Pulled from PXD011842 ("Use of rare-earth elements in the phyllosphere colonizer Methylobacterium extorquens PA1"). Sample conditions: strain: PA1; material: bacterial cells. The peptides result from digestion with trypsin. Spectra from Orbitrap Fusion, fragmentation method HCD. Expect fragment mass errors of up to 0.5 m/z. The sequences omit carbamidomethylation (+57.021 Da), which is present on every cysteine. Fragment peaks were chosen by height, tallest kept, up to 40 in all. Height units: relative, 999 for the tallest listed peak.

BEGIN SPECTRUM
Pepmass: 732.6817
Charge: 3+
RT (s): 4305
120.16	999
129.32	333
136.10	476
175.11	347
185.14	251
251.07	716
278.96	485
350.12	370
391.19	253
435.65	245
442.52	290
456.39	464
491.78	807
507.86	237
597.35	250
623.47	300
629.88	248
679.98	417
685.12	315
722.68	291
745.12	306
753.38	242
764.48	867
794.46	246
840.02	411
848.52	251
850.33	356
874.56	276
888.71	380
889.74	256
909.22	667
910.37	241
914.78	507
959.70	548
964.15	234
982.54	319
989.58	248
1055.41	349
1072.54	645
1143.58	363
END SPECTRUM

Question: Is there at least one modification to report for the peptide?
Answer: No, nothing to report.

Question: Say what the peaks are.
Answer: [(120.16, "immonium F"), (764.48, "b8"), (491.78, "b10++"), (909.22, "y7"), (1072.54, "y8"), (136.10, "immonium Y"), (456.39, "b9++"), (1143.58, "y9"), (175.11, "y1"), (982.54, "b10"), (623.47, "y4"), (391.19, "b4-NH3"), (794.46, "y6"), (910.37, "y7 isotope")]

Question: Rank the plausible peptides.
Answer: AAHQGDALFAAAYDNGYWVR, 0.99

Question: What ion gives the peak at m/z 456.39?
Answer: m/z 456.39 represents b9++, namely the first 9 residues (AAHQGDALF), charge 2+.

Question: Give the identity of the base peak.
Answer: m/z 120.16 is immonium F: the immonium ion of phenylalanine.